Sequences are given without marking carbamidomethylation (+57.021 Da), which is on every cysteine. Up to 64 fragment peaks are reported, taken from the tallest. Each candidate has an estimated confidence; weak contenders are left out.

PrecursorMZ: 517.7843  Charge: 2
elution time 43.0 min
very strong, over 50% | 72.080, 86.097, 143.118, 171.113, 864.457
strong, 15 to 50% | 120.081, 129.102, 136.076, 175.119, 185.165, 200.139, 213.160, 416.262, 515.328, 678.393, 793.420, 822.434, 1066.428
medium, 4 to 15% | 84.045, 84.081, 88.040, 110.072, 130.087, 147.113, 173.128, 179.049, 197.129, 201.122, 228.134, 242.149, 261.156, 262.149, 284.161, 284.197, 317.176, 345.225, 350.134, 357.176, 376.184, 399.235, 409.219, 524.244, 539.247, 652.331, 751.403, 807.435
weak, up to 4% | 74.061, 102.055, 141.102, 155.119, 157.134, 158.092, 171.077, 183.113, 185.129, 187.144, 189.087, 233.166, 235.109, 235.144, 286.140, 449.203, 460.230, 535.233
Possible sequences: {"GIGEYINLR": "99%"}
Mods: none
Chemical formula: C46H75N13O14
Calculated mass: 1033.5556 Da
Error: -1.5 ppm
Share of listed intensity explained: 51%
Protein match: Pre-mRNA-splicing factor ATP-dependent RNA helicase PRP16 (SMACR_04290, A0A8S9A3W6)
Residues: 864-872
Order taken from the database: G1-I2, I6-L8
Annotation: {"86.097": "immonium L/I", "143.118": "a2", "864.457": "y7", "171.113": "b2", "136.076": "immonium Y", "678.393": "y5", "515.328": "y4", "200.139": "a3", "175.119": "y1", "807.435": "y6", "350.134": "int. GEY", "84.045": "immonium E-18", "228.134": "b3", "357.176": "b4", "158.092": "y1-17", "102.055": "immonium E"}
Further peaks fit a co-eluting peptide: VLAVLYDGGK [z=2] - y1 147.113, b2 213.160, y3 261.156, b3 284.197, y4 376.184, y5 539.247, y6 652.331, y7 751.403, y8 822.434

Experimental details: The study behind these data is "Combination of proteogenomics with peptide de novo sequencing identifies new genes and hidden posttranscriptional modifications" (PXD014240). Species of origin: Sordaria macrospora. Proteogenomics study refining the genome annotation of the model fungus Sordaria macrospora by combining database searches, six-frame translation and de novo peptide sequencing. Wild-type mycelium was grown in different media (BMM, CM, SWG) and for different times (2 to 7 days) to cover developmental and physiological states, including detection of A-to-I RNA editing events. Digestion of the proteins employed trypsin.